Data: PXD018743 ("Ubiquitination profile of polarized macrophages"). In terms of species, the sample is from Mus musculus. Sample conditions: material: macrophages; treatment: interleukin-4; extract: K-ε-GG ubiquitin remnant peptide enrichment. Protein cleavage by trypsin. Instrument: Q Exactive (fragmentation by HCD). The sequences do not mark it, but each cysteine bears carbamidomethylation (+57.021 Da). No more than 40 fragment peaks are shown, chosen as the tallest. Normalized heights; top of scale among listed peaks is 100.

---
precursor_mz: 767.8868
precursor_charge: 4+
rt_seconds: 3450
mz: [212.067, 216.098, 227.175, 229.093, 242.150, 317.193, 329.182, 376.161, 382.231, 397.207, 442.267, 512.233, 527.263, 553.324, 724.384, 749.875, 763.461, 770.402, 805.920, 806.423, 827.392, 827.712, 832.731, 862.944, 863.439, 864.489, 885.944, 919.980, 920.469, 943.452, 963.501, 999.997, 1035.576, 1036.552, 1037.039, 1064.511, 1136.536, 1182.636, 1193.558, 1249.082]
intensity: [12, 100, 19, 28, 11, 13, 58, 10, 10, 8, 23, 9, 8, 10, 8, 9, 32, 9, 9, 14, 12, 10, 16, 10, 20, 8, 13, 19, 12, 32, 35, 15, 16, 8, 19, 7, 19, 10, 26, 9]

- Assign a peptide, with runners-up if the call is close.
  1) SQILIQNGSEIDCADK[GG]FGNTPLHVAAR, 99%

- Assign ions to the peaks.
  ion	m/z
b2+	216.098
int(IL)	227.175
int(QI)	242.150
y3+	317.193
b3+	329.182
y7++	382.231
b4+	442.267
y5+	553.324
y7+	763.461
y13++	770.402
y14++	805.920
y14++ isotope	806.423
y8+	864.489
y15++	885.944
y16++	943.452
y17++	999.997
y10+	1035.576
y18++	1064.511
y20++	1136.536
y11+	1182.636
y21++	1193.558
y22-NH3++	1249.082

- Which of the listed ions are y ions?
  y3, y5, y7, y8, y10, y11, y13, y14, y15, y16, y17, y18, y20 and y21.

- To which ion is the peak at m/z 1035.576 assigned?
  That's y10+ at m/z 1035.576, in other words the last 10 residues (GNTPLHVAAR), charge 1+.